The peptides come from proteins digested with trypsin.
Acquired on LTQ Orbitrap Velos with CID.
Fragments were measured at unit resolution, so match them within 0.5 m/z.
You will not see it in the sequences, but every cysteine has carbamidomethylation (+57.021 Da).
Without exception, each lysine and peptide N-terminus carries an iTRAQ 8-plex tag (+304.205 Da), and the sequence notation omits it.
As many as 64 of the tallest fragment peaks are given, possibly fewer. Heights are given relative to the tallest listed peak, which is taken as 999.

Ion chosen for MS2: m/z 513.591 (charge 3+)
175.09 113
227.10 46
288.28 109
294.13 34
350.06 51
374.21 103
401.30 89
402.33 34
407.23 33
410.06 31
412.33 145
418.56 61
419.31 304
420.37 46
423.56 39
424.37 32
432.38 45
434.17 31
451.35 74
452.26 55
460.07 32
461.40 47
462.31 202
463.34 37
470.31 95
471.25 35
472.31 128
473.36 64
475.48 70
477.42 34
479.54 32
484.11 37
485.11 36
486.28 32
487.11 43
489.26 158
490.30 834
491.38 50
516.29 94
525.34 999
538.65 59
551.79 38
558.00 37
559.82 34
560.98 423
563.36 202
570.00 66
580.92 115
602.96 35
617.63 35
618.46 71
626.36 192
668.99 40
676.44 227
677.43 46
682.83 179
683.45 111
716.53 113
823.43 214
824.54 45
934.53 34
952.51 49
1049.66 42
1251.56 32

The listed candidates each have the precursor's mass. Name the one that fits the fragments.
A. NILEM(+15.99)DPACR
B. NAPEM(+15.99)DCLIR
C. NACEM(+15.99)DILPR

Best fit: B

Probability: 99%
Ion assignments: {"175.09": "y1", "288.28": "y2", "401.30": "y3", "676.44": "y5", "823.43": "y6", "412.33": "y6^2", "952.51": "y7", "1049.66": "y8", "525.34": "y8^2", "560.98": "y9^2", "419.31": "b1", "490.30": "b2", "716.53": "b4", "432.38": "b5^2", "570.00": "b7^2", "1251.56": "b8", "626.36": "b8^2", "682.83": "b9^2", "516.29": "y8-H2O^2", "472.31": "b2-H2O", "462.31": "a2", "402.33": "y3 13C", "420.37": "b1 13C", "491.38": "b2 13C", "677.43": "y5 13C", "824.54": "y6 13C"}